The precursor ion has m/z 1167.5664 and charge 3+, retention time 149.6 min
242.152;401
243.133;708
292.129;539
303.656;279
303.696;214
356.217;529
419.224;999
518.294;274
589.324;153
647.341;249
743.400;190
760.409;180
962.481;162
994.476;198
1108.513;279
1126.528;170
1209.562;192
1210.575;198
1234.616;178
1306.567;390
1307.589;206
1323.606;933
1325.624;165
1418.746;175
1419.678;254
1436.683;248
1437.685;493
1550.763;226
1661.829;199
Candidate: ELIYQISDYLNENDIQILNTNFEEAVSNAK 0.90
Molecular formula: C154H238N38O55; Monoisotopic mass: 3499.6995 Da; Intensity explained: 71%; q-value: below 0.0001; Protein's organism: Streptococcus mutans; Neutral mass: 3499.677 Da
What each peak is: 419.224 is y4, 1323.606 is y12, 243.133 is b2, 292.129 is internal-YQ, 356.217 is b3, 1306.567 is y12-NH3, 1108.513 is y10, 518.294 is y5, 1419.678 is y13-NH3, 647.341 is b5, 1436.683 is y13, 994.476 is y9, 1210.575 is y11 M+1, 1209.562 is y11, 743.400 is b6-NH3, 760.409 is b6, 962.481 is b8, 589.324 is y6

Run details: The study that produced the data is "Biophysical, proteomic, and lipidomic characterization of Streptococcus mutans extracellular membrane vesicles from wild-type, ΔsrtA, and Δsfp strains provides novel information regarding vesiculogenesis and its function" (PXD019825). Derived from Streptococcus mutans serotype C. Sample conditions: material: cytoplasmic membrane; medium: Terleckyj defined medium; genotype: wild type. Enzyme used for proteolysis: trypsin. Data acquired on Q Exactive HF.